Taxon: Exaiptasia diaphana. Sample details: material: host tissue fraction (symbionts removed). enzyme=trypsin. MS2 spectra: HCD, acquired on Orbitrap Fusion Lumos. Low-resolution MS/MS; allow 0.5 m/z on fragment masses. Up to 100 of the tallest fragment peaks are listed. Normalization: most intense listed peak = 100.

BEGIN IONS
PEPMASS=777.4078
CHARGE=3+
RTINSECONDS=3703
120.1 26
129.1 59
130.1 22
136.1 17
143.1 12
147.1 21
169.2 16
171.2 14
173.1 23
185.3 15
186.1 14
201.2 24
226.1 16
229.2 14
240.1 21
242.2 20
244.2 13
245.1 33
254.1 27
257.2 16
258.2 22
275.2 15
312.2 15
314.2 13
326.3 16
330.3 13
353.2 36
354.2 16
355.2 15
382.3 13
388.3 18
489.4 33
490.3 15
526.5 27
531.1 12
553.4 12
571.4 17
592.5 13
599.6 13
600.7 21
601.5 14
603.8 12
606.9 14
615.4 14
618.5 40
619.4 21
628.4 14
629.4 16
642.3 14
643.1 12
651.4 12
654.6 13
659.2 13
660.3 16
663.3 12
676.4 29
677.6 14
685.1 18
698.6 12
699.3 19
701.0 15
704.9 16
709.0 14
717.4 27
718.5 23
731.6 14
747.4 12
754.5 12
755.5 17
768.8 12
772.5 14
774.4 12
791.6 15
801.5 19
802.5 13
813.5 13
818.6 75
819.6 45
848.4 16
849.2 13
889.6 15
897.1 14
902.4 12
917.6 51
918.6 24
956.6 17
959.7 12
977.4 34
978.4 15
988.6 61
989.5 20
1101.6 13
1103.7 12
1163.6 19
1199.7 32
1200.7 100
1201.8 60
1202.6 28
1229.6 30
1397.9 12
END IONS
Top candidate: EKSLLQNEGDDLAVTVETLQK
Match confidence: 99%
Modifications: none
Molecular formula: C99H168N26O38
Precursor error: +0.1 ppm
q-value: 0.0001
Precursor neutral mass: 2329.202 Da
Ion assignments:
y7: 818.6
y9: 988.6
y1-H2O: 129.1
y8: 917.6
y7+i: 819.6
y5: 618.5
y4: 489.4
y4^2: 245.1
y11-NH3: 1199.7
b11: 1229.6
y6: 717.4
y8+i: 918.6
b3^2: 173.1
b2: 258.2
y5+i: 619.4
y1: 147.1
y9+i: 989.5
y7-NH3: 801.5
y3: 388.3
b5: 571.4
y2-H2O: 257.2
y2: 275.2
y4+i: 490.3
b11^2: 615.4
b7: 813.5
b13-H2O^2: 698.6
b5-H2O: 553.4